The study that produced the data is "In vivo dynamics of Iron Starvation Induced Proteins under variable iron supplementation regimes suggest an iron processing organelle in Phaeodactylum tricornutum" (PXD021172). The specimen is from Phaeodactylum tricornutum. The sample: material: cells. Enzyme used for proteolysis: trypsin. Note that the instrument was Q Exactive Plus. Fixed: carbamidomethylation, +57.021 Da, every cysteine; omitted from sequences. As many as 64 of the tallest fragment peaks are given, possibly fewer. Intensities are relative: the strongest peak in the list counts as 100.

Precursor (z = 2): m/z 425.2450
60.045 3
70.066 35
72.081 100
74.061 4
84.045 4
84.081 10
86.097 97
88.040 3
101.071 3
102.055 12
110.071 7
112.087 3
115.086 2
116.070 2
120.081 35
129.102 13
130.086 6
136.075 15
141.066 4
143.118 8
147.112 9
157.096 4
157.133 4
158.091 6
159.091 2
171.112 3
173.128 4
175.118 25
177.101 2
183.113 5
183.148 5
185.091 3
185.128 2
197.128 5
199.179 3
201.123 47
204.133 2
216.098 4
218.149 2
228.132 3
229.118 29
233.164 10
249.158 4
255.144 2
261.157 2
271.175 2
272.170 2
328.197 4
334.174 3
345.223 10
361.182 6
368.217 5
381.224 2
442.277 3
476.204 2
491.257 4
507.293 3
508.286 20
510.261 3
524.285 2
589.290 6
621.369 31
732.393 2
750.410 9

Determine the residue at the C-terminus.
That is arginine (R).

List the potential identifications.
VELYGLR
Certainty: 0.99

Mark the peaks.
72.08 imm V | 84.05 imm E-H2O | 86.10 imm L/I | 102.06 imm E | 112.09 imm R-NH3 | 136.08 imm Y | 143.12 int GL-CO | 158.09 y1-NH3 | 171.11 int GL | 175.12 y1 | 201.12 a2 | 229.12 b2 | 271.18 y2-NH3 | 328.20 y3-NH3 | 334.17 int LYG | 345.22 y3 | 491.26 y4-NH3 | 508.29 y4 | 621.37 y5 | 750.41 y6

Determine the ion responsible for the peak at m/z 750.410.
m/z 750.410 is identified as y6, representing the last 6 residues (ELYGLR), charge 1+.

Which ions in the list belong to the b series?
b2.

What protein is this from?
Uncharacterized protein (PHATRDRAFT_14477, B7G555), residues 155 to 161.

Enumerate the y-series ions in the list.
y1, y3, y4, y5 and y6.